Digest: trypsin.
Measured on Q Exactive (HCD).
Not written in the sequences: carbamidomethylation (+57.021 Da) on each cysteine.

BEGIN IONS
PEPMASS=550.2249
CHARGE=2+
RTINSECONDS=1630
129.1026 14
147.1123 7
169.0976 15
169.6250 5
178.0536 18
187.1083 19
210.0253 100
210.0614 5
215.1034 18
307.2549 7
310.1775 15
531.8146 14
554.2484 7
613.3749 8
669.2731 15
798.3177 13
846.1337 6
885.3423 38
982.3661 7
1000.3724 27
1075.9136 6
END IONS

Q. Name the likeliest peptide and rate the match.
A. VDSEDDEYK
Posterior probability: 0.99

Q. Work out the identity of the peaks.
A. 129.1026 [y_1-H2O]; 147.1123 [y_1]; 187.1083 [a_2]; 215.1034 [b_2]; 310.1775 [y_2]; 554.2484 [y_4]; 669.2731 [y_5]; 798.3177 [y_6]; 885.3423 [y_7]; 982.3661 [y_8-H2O]; 1000.3724 [y_8]

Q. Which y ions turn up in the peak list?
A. y1, y2, y4, y5, y6, y7 and y8.

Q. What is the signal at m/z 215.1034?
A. The peak at m/z 215.1034 is b_2: the first 2 residues (VD), charge 1+.